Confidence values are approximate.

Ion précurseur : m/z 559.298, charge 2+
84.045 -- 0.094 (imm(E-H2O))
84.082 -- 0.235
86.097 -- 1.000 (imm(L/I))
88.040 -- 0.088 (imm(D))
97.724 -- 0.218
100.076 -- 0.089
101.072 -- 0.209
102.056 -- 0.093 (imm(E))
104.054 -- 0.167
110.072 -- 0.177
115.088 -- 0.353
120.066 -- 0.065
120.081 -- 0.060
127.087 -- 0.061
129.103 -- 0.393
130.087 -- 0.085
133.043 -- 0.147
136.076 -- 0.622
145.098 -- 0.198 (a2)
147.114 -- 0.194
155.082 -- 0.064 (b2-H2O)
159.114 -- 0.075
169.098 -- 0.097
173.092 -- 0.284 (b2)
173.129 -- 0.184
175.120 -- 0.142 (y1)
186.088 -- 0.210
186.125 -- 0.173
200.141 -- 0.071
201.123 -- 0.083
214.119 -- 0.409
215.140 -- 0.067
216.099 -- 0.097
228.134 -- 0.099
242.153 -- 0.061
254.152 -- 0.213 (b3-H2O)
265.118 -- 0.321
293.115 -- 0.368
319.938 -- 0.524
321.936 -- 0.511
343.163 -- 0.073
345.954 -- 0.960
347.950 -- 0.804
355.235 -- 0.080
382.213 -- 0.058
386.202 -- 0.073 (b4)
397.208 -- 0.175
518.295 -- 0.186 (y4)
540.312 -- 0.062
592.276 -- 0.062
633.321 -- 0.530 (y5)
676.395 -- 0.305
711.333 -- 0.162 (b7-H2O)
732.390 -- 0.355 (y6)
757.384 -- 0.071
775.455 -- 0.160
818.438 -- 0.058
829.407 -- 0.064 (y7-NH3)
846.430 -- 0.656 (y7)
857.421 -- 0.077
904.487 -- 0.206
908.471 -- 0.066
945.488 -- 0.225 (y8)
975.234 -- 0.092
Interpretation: ATVNVDEITR
How sure: secure, 99%
Other possibilities: -
Mods: none
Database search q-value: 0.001

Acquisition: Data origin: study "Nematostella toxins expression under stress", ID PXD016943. Sample: Nematostella vectensis. Experimental condition: material: whole polyps (3 females pooled); strain: North Carolina population; treatment: control (20 °C, normal conditions). The protease here was trypsin. For these measurements the instrument was Q Exactive and fragmentation was done by HCD.